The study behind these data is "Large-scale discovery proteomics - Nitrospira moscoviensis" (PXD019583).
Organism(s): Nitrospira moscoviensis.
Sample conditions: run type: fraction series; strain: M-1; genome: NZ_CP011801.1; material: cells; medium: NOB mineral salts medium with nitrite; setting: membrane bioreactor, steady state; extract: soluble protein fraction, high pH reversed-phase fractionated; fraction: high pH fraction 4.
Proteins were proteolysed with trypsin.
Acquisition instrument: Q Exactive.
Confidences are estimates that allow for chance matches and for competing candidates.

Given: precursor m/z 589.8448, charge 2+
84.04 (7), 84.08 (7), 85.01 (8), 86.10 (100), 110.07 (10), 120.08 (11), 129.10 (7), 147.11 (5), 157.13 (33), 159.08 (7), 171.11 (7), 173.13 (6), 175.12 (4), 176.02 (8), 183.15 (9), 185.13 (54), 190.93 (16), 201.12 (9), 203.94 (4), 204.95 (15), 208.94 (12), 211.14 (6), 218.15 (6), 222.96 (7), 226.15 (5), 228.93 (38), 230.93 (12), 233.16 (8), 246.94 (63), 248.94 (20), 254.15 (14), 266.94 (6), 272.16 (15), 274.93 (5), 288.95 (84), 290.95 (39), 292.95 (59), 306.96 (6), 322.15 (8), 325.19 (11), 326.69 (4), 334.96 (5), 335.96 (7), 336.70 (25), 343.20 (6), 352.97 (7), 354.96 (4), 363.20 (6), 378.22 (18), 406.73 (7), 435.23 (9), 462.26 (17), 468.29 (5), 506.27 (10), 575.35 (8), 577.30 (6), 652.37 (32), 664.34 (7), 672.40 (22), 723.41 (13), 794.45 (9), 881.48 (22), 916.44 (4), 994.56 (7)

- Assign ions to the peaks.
  84.08 (immonium K-NH3), 86.10 (immonium L/I), 110.07 (immonium H), 129.10 (y(1)-H2O), 147.11 (y(1)), 157.13 (a(2)), 185.13 (b(2)), 201.12 (y(2)-NH3), 218.15 (y(2)), 254.15 (ALS-H2O internal), 272.16 (ALS internal), 322.15 (PSH internal), 326.69 (y(6)^2), 343.20 (ALSA internal), 435.23 (PSHI internal), 468.29 (y(4)), 506.27 (PSHIA internal), 652.37 (y(6)), 723.41 (y(7)), 794.45 (y(8)), 881.48 (y(9)), 994.56 (y(10))

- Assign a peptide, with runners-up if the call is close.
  {"LALSAAPSHIAK": "99%"}

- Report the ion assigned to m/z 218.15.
  m/z 218.15 is assigned as y(2), that is, the last 2 residues (AK), charge 1+.

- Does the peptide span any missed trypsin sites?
  No missed cleavages.

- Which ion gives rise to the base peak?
  It is immonium L/I at m/z 86.10: the immonium ion of leucine or isoleucine.

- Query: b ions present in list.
  b2.